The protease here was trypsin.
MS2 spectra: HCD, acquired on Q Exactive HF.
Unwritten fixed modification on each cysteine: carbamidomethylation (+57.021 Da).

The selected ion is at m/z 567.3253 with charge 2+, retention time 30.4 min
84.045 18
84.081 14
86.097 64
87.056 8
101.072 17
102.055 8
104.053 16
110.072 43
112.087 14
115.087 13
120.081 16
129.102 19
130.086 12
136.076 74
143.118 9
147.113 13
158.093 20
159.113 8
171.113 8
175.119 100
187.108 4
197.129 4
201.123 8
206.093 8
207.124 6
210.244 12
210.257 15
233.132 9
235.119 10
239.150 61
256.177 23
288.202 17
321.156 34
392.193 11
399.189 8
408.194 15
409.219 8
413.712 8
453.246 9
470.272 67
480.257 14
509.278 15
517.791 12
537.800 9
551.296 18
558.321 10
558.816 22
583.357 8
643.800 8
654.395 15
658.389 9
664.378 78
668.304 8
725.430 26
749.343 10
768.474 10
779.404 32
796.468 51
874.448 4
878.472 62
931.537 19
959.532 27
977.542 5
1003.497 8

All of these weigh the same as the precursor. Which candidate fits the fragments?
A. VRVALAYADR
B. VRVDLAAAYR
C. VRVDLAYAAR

VRVDLAAAYR, choice B. b and y ions matched in the spectrum: 6 for A, 15 for B and 12 for C.

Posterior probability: 99%
Fragment ions: 175.12 = y1, 409.22 = y3, 480.26 = y4, 551.30 = y5, 664.38 = y6, 779.40 = y7, 878.47 = y8, 517.79 = y9^2, 256.18 = b2, 470.27 = b4, 583.36 = b5, 654.40 = b6, 725.43 = b7, 796.47 = b8, 959.53 = b9, 158.09 = y1-NH3, 321.16 = y2-NH3, 392.19 = y3-NH3, 509.28 = y9-NH3^2, 239.15 = b2-NH3, 453.25 = b4-NH3, 768.47 = a8, 931.54 = a9, 558.32 = precursor-H2O^2, 558.82 = precursor-NH3^2, 86.10 = immonium L/I, 112.09 = immonium R-NH3, 136.08 = immonium Y